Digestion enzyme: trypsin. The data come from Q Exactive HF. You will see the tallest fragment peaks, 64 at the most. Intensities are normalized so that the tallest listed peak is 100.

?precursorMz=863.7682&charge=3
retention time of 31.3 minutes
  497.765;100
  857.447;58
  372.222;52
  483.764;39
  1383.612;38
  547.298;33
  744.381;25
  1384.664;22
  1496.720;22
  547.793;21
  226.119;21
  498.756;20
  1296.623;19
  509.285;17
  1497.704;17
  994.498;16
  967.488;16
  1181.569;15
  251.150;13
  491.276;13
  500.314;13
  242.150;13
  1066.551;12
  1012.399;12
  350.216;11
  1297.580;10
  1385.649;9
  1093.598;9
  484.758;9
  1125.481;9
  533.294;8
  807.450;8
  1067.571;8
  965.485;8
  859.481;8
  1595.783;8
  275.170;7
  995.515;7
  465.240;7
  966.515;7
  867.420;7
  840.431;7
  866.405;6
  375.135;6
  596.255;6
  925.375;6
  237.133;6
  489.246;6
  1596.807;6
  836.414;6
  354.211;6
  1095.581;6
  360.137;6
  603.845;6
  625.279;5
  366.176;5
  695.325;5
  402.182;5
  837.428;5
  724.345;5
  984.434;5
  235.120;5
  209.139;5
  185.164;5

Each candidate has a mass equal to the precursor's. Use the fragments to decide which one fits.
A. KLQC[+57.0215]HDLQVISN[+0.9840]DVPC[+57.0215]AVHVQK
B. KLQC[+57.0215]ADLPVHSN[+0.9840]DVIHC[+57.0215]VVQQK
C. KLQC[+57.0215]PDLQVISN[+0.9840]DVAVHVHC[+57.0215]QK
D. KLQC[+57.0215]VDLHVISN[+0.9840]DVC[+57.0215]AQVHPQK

D; KLQC[+57.0215]VDLHVISN[+0.9840]DVC[+57.0215]AQVHPQK. How many b and y ions does each candidate match? 1 for A, 1 for B, 1 for C and 18 for D.

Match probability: 98%
Assigned peaks:
- int HV-28, 209.139
- int PQ, 226.119
- int HP, 235.120
- int HV, 237.133
- int LQ, 242.150
- int LH, 251.150
- y2, 275.170
- int C[+57.0215]AQ, 360.137
- int DLH, 366.176
- y3, 372.222
- int C[+57.0215]VD, 375.135
- int LQC[+57.0215], 402.182
- b8-17^2+, 489.246
- y4-18, 491.276
- b8^2+, 497.765
- y4, 509.285
- b9^2+, 547.298
- b10^2+, 603.845
- b6, 744.381
- y7, 807.450
- b7-17, 840.431
- b7, 857.447
- y8, 967.488
- b8, 994.498
- y9, 1066.551
- b9, 1093.598
- y10, 1181.569
- y11, 1296.623
- y12, 1383.612
- y13, 1496.720
- y14, 1595.783